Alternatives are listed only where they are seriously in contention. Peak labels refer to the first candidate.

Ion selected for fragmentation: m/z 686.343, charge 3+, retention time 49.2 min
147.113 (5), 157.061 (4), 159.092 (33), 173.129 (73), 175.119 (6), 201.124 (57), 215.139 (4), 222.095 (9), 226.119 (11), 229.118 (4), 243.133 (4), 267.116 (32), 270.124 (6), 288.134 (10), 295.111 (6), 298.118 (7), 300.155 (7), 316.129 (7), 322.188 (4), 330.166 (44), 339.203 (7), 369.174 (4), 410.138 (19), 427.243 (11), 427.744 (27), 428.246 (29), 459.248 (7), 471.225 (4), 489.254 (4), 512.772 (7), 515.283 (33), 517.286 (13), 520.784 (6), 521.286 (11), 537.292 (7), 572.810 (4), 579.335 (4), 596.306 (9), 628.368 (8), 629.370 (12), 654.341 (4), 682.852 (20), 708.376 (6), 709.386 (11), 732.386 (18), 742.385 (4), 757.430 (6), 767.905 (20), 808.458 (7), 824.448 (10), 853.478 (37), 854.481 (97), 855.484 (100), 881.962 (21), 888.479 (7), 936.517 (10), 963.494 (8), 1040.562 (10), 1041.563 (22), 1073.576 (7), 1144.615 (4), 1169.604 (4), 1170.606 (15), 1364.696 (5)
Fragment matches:
175.119: y1+ +R
322.188: y2+ +F
459.248: y3+ +H
596.306: y4+ +H
709.386: y5+ +L
808.458: y6+ +V
936.517: y7+ +Q
1073.576: y8+ +H
537.292: y8++
1144.615: y9+ +A
572.810: y9++
654.341: y10++ +Y
1364.696: y11+ +G
682.852: y11++
732.386: y12++ +V
767.905: y13++ +A
824.448: y14++ +L
881.962: y15++ +D
963.494: y16++ +Y
295.111: b2+ +MY
410.138: b3+ +D
267.116: a2+
300.155: internal-DLA
Putative IDs:
1. MYDLAVGYAHQVLHHFR (very high, 99%)
Calculated mass: 2056.0101 Da; Intensity explained: 24%; Bond coverage: 16 of 16; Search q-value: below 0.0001; Order taken from the database: none
Looks chimeric with: SIEWPQLPAAEK, charge 2, m/z 684.86; its peaks: y1+ 147.113, b2+ 201.124, b3+ 330.166, y5+ 515.283, y6+ 628.368, y8+ 853.478

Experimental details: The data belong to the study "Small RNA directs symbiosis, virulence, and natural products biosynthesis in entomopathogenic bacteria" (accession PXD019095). Sample source (organism): Photorhabdus laumondii. The proteins had been digested by trypsin. Measured on Q Exactive.